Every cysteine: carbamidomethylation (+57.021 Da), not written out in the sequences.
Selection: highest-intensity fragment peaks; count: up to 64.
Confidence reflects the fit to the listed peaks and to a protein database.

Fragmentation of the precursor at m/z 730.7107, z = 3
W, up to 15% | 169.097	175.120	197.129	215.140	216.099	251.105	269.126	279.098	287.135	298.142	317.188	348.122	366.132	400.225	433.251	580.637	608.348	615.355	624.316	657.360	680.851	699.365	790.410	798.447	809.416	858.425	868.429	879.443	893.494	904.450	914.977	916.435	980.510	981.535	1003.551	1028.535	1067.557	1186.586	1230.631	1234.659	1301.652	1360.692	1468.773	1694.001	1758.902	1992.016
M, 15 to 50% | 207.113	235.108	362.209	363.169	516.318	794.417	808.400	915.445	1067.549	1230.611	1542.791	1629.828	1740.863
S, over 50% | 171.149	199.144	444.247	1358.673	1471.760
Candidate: VVYAQSALGAYSSVHNVPAEK (confidence 99%)
Modifications: none
Elemental formula: C98H152N26O31
Mass error: -0.6 ppm
Cleavages seen: 15 of 20
Taxon: Enterobacter cloacae
Observed mass: 2189.110 Da
Residues whose order the peaks leave open: N16-V17, P18-K21
Labelled peaks: y4 444.247 | y6 657.360 | y7 794.417 | y8 893.494 | y9 980.510 | y10 1067.549 | y11 1230.611 | y12 1301.652 | y13 1358.673 | y14 1471.760 | y15 1542.791 | y16 1629.828 | y17++ 879.443 | y18++ 914.977 | y19 1992.016 | b2 199.144 | b3 362.209 | b4 433.251 | y17-NH3 1740.863 | a2 171.149 | internal-PA 169.097 | internal-VP 197.129 | internal-YA-CO 207.113 | internal-QS 216.099 | internal-YA 235.108 | internal-YS 251.105 | internal-AQS-H2O 269.126 | internal-AQS 287.135 | internal-PAE 298.142 | internal-YAQ 363.169

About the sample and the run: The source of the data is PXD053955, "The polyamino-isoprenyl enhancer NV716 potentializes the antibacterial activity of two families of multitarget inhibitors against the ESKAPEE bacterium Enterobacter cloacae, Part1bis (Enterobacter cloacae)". The sample was obtained from Enterobacter cloacae. The sample was digested using trypsin. Instrument: Q Exactive Plus. The software merged each recognised isotope cluster into one peak at charge 1.